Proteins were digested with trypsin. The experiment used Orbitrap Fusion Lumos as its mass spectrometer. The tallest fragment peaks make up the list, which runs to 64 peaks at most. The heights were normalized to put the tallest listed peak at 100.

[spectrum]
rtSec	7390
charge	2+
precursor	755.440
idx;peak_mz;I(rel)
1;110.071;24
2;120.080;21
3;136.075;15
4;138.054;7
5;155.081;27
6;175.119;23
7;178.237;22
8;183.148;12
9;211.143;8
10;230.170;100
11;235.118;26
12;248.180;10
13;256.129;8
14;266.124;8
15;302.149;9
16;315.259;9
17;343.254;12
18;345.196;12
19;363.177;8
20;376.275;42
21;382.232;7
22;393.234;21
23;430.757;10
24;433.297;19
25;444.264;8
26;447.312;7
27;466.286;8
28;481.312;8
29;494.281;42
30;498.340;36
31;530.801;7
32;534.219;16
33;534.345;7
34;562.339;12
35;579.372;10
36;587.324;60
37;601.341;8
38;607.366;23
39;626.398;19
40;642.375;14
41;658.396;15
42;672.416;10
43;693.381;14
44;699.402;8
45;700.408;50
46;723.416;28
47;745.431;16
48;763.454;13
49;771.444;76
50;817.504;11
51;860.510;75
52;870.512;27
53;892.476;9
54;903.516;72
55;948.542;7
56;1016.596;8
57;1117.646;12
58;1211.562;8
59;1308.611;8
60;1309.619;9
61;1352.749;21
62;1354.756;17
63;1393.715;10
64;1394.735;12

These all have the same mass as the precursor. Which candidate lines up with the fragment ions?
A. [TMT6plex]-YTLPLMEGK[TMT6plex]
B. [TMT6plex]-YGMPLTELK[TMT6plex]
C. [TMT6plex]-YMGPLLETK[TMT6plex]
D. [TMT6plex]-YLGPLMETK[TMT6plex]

Answer A: [TMT6plex]-YTLPLMEGK[TMT6plex]. For the b and y ions, the match counts are 12 for A, 4 for B, 3 for C and 3 for D.

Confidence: very high
Annotated peaks:
136.075	immonium Y
230.170	tag ion
376.275	y1
393.234	b1
433.297	y2
466.286	a2
494.281	b2
562.339	y3
579.372	a3
607.366	b3
693.381	y4
817.504	b5
903.516	y6
948.542	b6
1016.596	y7
1117.646	y8
Probable co-eluting peptide: [TMT6plex]-DLELAVPGTYDPHQPIIR, 3+, precursor 755.08. Ions: y1 175.119, y4 498.340, b3 587.324, y5 626.398, b4 700.408, y6 763.454, b5 771.444, y7 860.510, b6 870.512, y12 1393.715